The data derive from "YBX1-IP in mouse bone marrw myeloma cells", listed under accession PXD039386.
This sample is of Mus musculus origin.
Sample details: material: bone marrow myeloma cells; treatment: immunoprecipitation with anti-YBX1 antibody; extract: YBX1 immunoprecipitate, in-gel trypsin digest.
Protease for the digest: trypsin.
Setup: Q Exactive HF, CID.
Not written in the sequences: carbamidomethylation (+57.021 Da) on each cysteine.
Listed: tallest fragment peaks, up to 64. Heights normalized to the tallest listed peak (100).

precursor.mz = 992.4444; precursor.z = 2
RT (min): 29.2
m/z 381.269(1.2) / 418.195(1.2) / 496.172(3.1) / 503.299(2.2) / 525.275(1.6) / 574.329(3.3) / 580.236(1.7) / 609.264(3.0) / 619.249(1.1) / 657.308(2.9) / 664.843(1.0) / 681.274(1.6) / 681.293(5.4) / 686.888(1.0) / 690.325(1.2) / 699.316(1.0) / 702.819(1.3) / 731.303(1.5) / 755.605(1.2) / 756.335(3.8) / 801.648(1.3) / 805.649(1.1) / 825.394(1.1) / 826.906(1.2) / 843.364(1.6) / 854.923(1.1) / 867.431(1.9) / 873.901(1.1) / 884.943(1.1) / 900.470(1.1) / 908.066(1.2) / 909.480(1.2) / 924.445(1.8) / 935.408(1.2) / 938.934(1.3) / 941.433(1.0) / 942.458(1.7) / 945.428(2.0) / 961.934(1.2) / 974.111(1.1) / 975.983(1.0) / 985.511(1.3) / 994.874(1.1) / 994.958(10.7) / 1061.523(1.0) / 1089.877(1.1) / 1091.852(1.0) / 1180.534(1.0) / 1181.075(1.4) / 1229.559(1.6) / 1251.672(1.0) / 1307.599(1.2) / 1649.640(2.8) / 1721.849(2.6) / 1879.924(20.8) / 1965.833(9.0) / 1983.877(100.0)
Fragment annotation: 1983.877 precursor, 681.293 y(6), 756.335 b(6), 496.172 b(4), 609.264 b(5), 580.236 y(5), 843.364 b(7), 702.819 b(12)^2, 941.433 y(8)
Leading candidate: DNEHIFSAEFITADCSK, 90%
Mods: only the fixed ones | Elemental formula: C85H126N22O31S | Bond coverage: 7 of 16 | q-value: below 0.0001 | Measured neutral mass: 1982.874 Da | Order not shown by the fragments: D1-H4, A8-E9, F10-I11, A13-K17